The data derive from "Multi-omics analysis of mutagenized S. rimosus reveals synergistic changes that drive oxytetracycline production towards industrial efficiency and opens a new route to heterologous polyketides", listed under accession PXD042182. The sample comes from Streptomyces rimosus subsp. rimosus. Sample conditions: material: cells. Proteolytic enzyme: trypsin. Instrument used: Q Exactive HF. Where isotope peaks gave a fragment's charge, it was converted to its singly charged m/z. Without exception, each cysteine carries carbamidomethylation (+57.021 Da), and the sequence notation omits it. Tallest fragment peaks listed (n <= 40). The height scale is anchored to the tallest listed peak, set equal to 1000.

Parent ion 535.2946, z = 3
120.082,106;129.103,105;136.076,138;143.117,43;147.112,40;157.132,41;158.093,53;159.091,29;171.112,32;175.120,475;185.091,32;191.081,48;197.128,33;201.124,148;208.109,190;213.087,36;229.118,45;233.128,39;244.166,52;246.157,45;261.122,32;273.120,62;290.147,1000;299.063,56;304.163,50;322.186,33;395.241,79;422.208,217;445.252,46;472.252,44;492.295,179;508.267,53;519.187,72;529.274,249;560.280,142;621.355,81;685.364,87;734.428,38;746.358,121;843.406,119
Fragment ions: {"175.120": "y1", "246.157": "y2", "472.252": "y4", "529.274": "y5", "685.364": "y7", "322.186": "b3", "508.267": "b4", "621.355": "b5", "734.428": "b6", "158.093": "y1-NH3", "157.132": "a2", "159.091": "imm(W)"}
Best hit: LAHWLIGQGVGPEAR
Confidence: 99%
Alternatives: none found
Modifications: none; Elemental formula: C73H114N22O19; Intensity explained: 27%; Protein match: Tyrocidine synthase 3 (tycC3, A0ABY3YY77); Residues: 1511-1525; Taxon: Streptomyces rimosus; Residues whose order the peaks leave open: L1-H3, G7-Q8, G9-V10, P12-E13